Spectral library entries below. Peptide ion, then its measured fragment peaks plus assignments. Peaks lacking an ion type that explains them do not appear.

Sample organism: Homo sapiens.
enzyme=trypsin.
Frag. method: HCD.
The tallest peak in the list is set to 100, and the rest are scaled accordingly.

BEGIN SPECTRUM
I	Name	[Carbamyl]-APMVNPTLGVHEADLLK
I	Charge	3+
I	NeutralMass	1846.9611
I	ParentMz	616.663
110.0714: 20 immonium H
129.1024: 52 y1-H2O
130.0865: 26 y1-NH3
147.1129: 70 y1
187.1443: 84 y3^2
214.1193: 9 VN internal
215.1392: 23 TL internal
260.1971: 18 y2
315.1472: 8 a3
325.1347: 12 b3-H2O
343.1441: 75 b3
373.2814: 21 y3
413.2270: 44 y7^2
442.2128: 29 b4
453.1719: 8 HEAD internal
462.7616: 8 y8^2
491.2717: 12 y9^2
547.8152: 17 y10^2
556.2565: 27 b5
559.3484: 14 y5
598.3375: 12 y11^2
637.8609: 14 y12-H2O^2
646.8651: 100 y12^2
688.3878: 34 y6
695.3758: 16 y13-NH3^2
703.8861: 76 y13^2
738.3515: 46 b14^2
753.4213: 52 y14^2
794.8988: 10 b15^2
825.4471: 54 y7
850.4089: 20 b8-NH3
924.4547: 9 b9
924.5246: 10 y8
981.5374: 63 y9
1094.6232: 19 y10
1292.7234: 27 y12
END SPECTRUM
How sure: 0.99

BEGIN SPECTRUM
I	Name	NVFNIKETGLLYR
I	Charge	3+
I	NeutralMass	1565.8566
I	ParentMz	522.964
120.0817: 25 immonium F
136.0771: 2 immonium Y
175.1201: 6 y1
186.1249: 100 a2
214.1200: 18 b2
262.1211: 42 FN internal
338.1843: 6 y2
451.2688: 21 y3
490.2817: 6 y8^2
537.8208: 4 y9-H2O^2
547.3220: 5 y4-NH3
603.8485: 15 y10^2
621.3781: 19 y5
668.8746: 6 y11-NH3^2
677.3839: 46 y11^2
677.8856: 47 y11^2 iso1
722.4240: 42 y6
851.4667: 62 y7
979.5655: 38 y8
1092.6499: 7 y9
END SPECTRUM
How sure: 0.99

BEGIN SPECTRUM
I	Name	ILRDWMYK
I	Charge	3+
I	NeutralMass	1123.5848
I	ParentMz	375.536
129.1023: 21 y1-H2O
130.0863: 18 y1-NH3
136.0757: 27 immonium Y
147.1127: 26 y1
159.0915: 3 immonium W
199.1804: 8 a2
227.1751: 1 b2
270.1922: 3 LR internal
292.1654: 4 y2-H2O
293.1458: 1 y2-NH3
302.1123: 1 DW internal
310.1758: 24 y2
385.2190: 12 LRD internal
441.2153: 6 y3
449.7151: 17 y6^2
458.2149: 2 RDW internal
497.2557: 2 y7-H2O^2
497.7473: 3 y7-NH3^2
498.3036: 4 b4
506.2575: 100 y7^2
571.2986: 11 LRDW internal
589.2523: 6 RDWM internal
627.2920: 5 y4
656.3895: 2 a5
684.3841: 4 b5
742.3173: 3 y5
815.4224: 2 b6
END SPECTRUM
How sure: 0.99

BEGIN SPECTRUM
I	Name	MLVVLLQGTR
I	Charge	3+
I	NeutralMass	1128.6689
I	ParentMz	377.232
112.0876: 3 immonium R-NH3
158.0929: 15 y1-NH3
159.0772: 2 GT internal
171.1497: 12 VV-CO internal
175.1196: 43 y1
185.1655: 13 LV-CO internal
199.1449: 12 VV internal
199.1816: 3 LL-CO internal
213.1605: 19 LV internal
217.1377: 35 a2
222.1223: 14 y4-H2O^2
222.6168: 2 y4-NH3^2
227.1767: 4 LL internal
231.1301: 3 y4^2
242.1504: 3 LQ internal
245.1327: 57 b2
259.1414: 5 y2-NH3
276.1672: 8 y2
312.2292: 25 LVV internal
315.1772: 4 y3-H2O
316.1632: 6 y3-NH3
326.2448: 5 VLL internal
333.1895: 90 y3
344.2015: 89 b3
425.3135: 8 LVVL internal
443.2783: 30 y8^2
444.2213: 59 y4-NH3
461.2484: 100 y4
528.3605: 6 a5
556.3560: 12 b5
574.3332: 24 y5
687.4171: 18 y6
786.4857: 9 y7
END SPECTRUM
How sure: 0.99